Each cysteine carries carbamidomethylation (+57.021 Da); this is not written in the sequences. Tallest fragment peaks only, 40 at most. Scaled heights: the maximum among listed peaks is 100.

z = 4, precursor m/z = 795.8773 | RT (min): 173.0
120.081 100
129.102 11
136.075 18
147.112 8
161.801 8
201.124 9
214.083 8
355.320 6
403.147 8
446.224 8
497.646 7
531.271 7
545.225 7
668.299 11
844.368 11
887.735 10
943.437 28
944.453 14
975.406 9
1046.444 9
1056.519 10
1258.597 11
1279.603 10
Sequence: AAGSDVDIDMAFILDSAETTTLFQFNEMK
Est. probability: 0.90
Also possible: none
Mods: none | Chemical formula: C139H214N32O49S2 | Monoisotopic mass: 3179.4679 Da | Precursor mass error: +3.8 ppm | Share of listed intensity explained: 66% | Bond coverage: 8 of 28 | Protein: Collagen alpha-3(VI) chain (COL6A3, P12111) | Protein's organism: Homo sapiens
Fragment matches:
Imm-F: 120.081
y_7: 943.437
y_5: 668.299
y_10: 1258.597
b_9: 844.368
y_1-18: 129.102
y_8: 1056.519
b_11: 1046.444
b_10: 975.406
y_1: 147.112
internal DSAE: 403.147

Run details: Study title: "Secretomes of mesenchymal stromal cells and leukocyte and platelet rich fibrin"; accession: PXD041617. Sample origin: Homo sapiens. The study compares the secreted proteome of human bone marrow mesenchymal stromal cells with that of leukocyte- and platelet-rich fibrin, an established growth-factor therapy, in the context of wound healing and regeneration. Conditioned media from three donors per group were analysed by label-free quantitative proteomics, with an additional pooled sample per group. enzyme=trypsin. Acquired on LTQ Orbitrap Elite with HCD.